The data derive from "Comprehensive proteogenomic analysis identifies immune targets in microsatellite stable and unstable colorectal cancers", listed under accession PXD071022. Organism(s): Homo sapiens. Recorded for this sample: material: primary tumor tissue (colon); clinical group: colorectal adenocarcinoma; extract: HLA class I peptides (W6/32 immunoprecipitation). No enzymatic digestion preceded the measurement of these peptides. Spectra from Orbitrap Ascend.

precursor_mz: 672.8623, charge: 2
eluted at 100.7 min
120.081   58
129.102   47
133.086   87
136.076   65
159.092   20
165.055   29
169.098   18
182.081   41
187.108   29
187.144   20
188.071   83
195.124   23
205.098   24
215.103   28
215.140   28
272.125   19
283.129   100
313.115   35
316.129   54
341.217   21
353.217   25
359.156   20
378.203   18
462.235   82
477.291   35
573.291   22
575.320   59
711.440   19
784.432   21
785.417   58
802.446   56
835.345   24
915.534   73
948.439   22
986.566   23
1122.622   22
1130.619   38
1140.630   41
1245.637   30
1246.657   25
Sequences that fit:
  VDGSAIQVLKEW (99%)
Theoretical neutral mass: 1343.7085 Da | Error: +1.1 ppm | Explained intensity: 47% | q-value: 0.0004
Explained peaks: y1 = 205.098 | y3 = 462.235 | y4 = 575.320 | y6 = 802.446 | y7 = 915.534 | y8 = 986.566 | y10 = 1130.619 | y11 = 1245.637 | b2 = 215.103 | b3 = 272.125 | b4 = 359.156 | b11 = 1140.630 | y2-H2O = 316.129 | y6-H2O = 784.432 | y6-NH3 = 785.417 | b11-H2O = 1122.622 | a2 = 187.108 | internal IQV = 341.217 | imm W = 159.092